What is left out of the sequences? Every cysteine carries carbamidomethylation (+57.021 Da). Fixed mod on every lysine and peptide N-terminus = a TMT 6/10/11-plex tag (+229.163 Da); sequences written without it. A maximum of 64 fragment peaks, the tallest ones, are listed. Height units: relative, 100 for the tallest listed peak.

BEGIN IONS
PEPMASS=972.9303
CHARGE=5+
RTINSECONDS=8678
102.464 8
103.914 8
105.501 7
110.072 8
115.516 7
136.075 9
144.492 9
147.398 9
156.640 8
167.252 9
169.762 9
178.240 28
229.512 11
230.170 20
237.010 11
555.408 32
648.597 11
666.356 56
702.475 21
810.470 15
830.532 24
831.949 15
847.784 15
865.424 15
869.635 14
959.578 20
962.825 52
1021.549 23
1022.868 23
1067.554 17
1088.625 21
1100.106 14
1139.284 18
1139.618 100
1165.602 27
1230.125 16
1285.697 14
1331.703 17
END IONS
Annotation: {"y10^2": 831.949, "y15^2": 1067.554, "y17^2": 1165.602, "y18^2": 1230.125, "y21^3": 1021.549, "y25^3": 1139.618, "b3": 555.408, "b4": 702.475, "b5": 830.532, "b6": 959.578, "b7": 1088.625, "b9": 1331.703, "whole tag": 230.170}
Best match: VLIFQEENEIPASVFVKEPVSSPAEEKEELADENK (prob. 0.90)
Elemental formula: C207[13C]16H355N45[15N]4O70
Calculated mass: 4859.6144 Da
Error: +0.2 ppm
Backbone bonds with an ion: 12 of 34
Neutral mass: 4859.615 Da
Order not shown by the fragments: V1-I3, N8-E9, P11-V14, F15-K17, P19-V20, S21-E25, E26-K35

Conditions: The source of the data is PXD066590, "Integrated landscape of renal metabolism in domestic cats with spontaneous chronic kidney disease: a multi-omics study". This one is from Felis catus. Sample conditions: material: kidney medulla. Cleaved with trypsin. The instrument used was Orbitrap Fusion Lumos.